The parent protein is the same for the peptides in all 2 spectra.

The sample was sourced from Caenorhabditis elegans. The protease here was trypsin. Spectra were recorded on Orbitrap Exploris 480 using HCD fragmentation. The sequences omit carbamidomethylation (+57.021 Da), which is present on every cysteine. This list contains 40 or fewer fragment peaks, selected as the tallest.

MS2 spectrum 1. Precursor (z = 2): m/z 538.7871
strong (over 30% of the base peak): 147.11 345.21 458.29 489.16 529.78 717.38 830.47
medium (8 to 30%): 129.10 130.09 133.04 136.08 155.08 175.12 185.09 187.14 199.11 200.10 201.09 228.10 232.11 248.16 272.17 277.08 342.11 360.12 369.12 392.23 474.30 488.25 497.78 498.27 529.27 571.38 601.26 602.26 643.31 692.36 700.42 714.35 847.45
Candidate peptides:
#1 QTM(+15.99)EILPTK - 99%
Marked peaks: 129.10 [y_1-H2O]; 130.09 [y_1-NH3]; 147.11 [y_1]; 199.11 [PT internal]; 248.16 [y_2]; 277.08 [M(+15.99)E internal]; 345.21 [y_3]; 360.12 [b_3-NH3]; 458.29 [y_4]; 489.16 [b_4-NH3]; 529.78 [precursor-H2O 2+]; 571.38 [y_5]; 601.26 [b_5-H2O]; 602.26 [b_5-NH3]; 700.42 [y_6]; 714.35 [b_6-H2O]; 847.45 [y_7]

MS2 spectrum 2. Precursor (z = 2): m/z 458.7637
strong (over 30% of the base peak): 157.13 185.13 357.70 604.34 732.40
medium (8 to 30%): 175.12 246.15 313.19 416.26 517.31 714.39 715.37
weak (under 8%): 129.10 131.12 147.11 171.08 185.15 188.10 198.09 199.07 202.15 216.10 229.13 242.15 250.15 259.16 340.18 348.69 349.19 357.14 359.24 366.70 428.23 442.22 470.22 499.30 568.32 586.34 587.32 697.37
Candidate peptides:
#1 ALQSTGLAR - 99%
Marked peaks: 157.13 [a_2]; 175.12 [y_1]; 185.13 [b_2]; 188.10 [QS-CO internal]; 198.09 [QS-H2O internal]; 216.10 [QS internal]; 229.13 [y_2-NH3]; 242.15 [LQ internal]; 246.15 [y_2]; 250.15 [y_5-H2O 2+]; 259.16 [y_5 2+]; 313.19 [b_3]; 357.70 [y_7-H2O 2+]; 359.24 [y_3]; 366.70 [y_7 2+]; 416.26 [y_4]; 499.30 [y_5-H2O]; 517.31 [y_5]; 604.34 [y_6]; 714.39 [y_7-H2O]; 715.37 [y_7-NH3]; 732.40 [y_7]

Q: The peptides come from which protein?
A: RRM domain-containing protein (cfim-2, C1P629).

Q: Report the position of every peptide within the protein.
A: ALQSTGLAR (105-113), QTMEILPTK (146-154).

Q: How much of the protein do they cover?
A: 18 of 491 residues, which is 4%.